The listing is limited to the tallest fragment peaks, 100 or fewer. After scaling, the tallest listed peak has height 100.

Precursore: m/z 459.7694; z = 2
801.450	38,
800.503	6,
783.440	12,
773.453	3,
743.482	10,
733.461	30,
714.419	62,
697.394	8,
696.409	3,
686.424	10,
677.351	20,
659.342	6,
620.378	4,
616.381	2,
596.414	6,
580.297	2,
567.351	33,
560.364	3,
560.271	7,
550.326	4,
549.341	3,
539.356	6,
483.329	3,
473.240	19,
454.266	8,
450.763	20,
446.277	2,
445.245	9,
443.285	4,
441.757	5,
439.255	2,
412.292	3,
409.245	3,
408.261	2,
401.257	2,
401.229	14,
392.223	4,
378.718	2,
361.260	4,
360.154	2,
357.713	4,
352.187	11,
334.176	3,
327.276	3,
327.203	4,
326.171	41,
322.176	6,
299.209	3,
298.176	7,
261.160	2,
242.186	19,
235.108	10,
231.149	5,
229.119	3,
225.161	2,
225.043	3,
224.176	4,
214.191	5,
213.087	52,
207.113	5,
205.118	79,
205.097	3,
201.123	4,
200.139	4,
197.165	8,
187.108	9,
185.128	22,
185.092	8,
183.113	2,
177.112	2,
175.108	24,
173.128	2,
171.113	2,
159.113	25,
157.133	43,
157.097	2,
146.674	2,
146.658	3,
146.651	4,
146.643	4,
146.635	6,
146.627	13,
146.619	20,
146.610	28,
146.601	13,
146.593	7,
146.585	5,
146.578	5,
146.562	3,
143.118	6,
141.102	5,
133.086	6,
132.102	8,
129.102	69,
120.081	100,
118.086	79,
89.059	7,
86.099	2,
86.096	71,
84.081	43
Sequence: KLPDIFSV - 65%; else KLPDLFSV - 30%
Fragment assignments (top candidate):
mz,ion
120.081,imm(F)
118.086,y1
205.118,y2
86.096,imm(L/I)
714.419,b6
213.087,internal-PD
84.081,imm(K-NH3)
326.171,internal-LPD
801.450,b7
567.351,b5
677.351,y6
450.763,parent-H2O(2+)
242.186,b2
473.240,internal-PDIF
401.229,b7(2+)
783.440,b7-H2O
352.187,y3
235.108,internal-FS
686.424,a6
187.108,y2-H2O
185.092,internal-PD-CO
697.394,b6-NH3
454.266,b4
560.271,internal-PDIFS
539.356,a5
659.342,y6-H2O
207.113,internal-FS-CO
214.191,a2
550.326,b5-NH3
201.123,internal-DI-CO
392.223,b7-H2O(2+)
224.176,b2-H2O
357.713,b6(2+)
334.176,y3-H2O
773.453,a7
549.341,b5-H2O
229.119,internal-DI
696.409,b6-H2O
439.255,internal-LPDI
261.160,internal-IF
225.161,b2-NH3
580.297,y5

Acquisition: Organism of origin: Homo sapiens. Conditions of this sample: run type: fraction series; strain: SK-N-MC expressing HLA-A*02:01; material: cells; health: Ewing sarcoma; treatment: interferon gamma; dose: 100 IU/mL; time: 24 h; extract: HLA class I peptides (bb7.2 immunoprecipitation); fraction: 3. No digest: the peptides were measured without adding a protease. These are HCD spectra acquired on Orbitrap Fusion.